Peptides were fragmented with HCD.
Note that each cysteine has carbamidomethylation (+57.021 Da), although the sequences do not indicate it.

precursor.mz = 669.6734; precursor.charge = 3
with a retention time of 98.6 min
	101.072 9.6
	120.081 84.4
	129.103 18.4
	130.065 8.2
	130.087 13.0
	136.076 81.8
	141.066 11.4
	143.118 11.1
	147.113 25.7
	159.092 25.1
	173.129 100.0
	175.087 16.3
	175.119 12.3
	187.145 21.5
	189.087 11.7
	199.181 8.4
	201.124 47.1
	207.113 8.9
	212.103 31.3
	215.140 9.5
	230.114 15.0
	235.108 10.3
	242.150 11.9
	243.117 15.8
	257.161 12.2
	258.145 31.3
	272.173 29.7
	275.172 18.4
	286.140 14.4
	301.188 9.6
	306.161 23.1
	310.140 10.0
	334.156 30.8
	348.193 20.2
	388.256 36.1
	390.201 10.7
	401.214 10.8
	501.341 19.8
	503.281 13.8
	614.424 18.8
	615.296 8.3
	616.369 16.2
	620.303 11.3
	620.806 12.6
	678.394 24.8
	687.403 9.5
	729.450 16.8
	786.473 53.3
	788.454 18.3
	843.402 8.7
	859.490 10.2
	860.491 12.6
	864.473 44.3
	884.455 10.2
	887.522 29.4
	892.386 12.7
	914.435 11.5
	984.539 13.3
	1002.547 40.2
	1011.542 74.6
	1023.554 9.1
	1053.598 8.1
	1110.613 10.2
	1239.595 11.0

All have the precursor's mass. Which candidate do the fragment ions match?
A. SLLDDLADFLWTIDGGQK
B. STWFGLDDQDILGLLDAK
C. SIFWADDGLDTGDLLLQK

Result: C, SIFWADDGLDTGDLLLQK. In terms of matched b and y ions, the counts are 4 for A, 4 for B and 12 for C.

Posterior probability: 0.99
Labelled peaks: 173.129 (a2) | 120.081 (imm(F)) | 786.473 (y7) | 201.124 (b2) | 1002.547 (y9) | 388.256 (y3) | 258.145 (y2-NH3) | 334.156 (int(FW)) | 887.522 (y8) | 147.113 (y1) | 159.092 (imm(W)) | 306.161 (int(FW-CO)) | 348.193 (b3) | 501.341 (y4) | 614.424 (y5) | 275.172 (y2) | 129.103 (y1-H2O) | 729.450 (y6) | 286.140 (int(DGL)) | 984.539 (y9-H2O) | 130.087 (y1-NH3) | 892.386 (b8) | 257.161 (y2-H2O) | 242.150 (int(LQ)) | 101.072 (imm(Q))